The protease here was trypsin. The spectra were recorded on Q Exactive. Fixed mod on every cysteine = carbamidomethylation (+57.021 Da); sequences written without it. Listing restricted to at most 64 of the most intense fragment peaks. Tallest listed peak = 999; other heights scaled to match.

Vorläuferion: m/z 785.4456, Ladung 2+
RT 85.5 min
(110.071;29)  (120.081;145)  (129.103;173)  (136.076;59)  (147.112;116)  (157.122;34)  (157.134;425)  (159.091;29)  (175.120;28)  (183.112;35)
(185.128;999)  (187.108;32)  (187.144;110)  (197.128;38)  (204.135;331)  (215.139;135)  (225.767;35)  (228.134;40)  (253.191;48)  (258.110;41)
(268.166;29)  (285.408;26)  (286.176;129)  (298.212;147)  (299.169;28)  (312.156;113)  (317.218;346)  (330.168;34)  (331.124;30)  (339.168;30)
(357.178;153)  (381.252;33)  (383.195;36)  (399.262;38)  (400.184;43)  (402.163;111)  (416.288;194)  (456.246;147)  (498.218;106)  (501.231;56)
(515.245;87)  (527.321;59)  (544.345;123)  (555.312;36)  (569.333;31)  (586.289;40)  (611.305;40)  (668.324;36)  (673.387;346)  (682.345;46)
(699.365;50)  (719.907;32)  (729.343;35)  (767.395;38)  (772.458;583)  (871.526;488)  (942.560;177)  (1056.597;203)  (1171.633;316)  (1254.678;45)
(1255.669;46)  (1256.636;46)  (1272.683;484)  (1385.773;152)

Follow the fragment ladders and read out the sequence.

Precursor record: m/z 785.4456 | charge 2+ | neutral mass 1568.877 Da.

y ladder from the C-terminus, baseline water + proton = 19.018:
y1 147.112: +128.094 = K
y2 204.135: +57.023 = G
y3 317.218: +113.083 = L/I
y4 416.288: +99.070 = V
y5 544.345: +128.057 = Q
y6 673.387: +129.042 = E
y7 772.458: +99.071 = V
y8 871.526: +99.068 = V
y9 942.560: +71.034 = A
y10 1056.597: +114.037 = N
y11 1171.633: +115.036 = D
y12 1272.683: +101.050 = T
y13 1385.773: +113.090 = L/I
Interval from the last y ion to the full peptide (MH+): 184.11 = perhaps A + L/I (order unknown)

The b series is read from the N-terminus and starts from a proton (1.007):
b2 185.128: +184.121 = perhaps A + L/I (order unknown)
b3 298.212: +113.084 = L/I
b4 399.262: +101.050 = T
b(n) 699.365: +300.103 = perhaps H + Y, or N + W (order unknown)

The steps fix [gap 184.121]LTDNAVVEQVLGK, where a mass stands for residues that they leave open. L = Leu or Ile.

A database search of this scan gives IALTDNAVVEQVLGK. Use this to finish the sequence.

184.121 Da is IA, whose residues add up to 184.121.
Calculated mass 1568.877 Da; observed 1568.877 Da.

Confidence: almost certain
Labelled peaks:
| m/z | ion |
|---|---|
| 185.13 | b2 |
| 772.46 | y7 |
| 871.53 | y8 |
| 1272.68 | y12 |
| 157.13 | a2 |
| 317.22 | y3 |
| 673.39 | y6 |
| 204.14 | y2 |
| 1171.63 | y11 |
| 1056.60 | y10 |
| 416.29 | y4 |
| 942.56 | y9 |
| 129.10 | y1-18 |
| 357.18 | int. VEQ |
| 1385.77 | y13 |
| 456.25 | int. VVEQ |
| 298.21 | b3 |
| 215.14 | int. LT |
| 286.18 | int. ALT |
| 544.35 | y5 |
| 147.11 | y1 |
| 312.16 | int. LTD-18 |
| 402.16 | int. TDNA |
| 187.14 | int. LT-28 |
| 527.32 | y5-17 |
| 699.37 | b7 |
| 682.35 | b7-17 |
| 1254.68 | y12-18 |
| 400.18 | int. DNAV |
| 258.11 | int. EQ |
| 611.31 | b6-17 |
| 228.13 | int. QV |
| 399.26 | b4 |
| 197.13 | int. LT-18 |
| 330.17 | int. LTD |
| 381.25 | b4-18 |
| 187.11 | y2-17 |
| 339.17 | int. VEQ-18 |
| 331.12 | int. TDN |
| 268.17 | int. ALT-18 |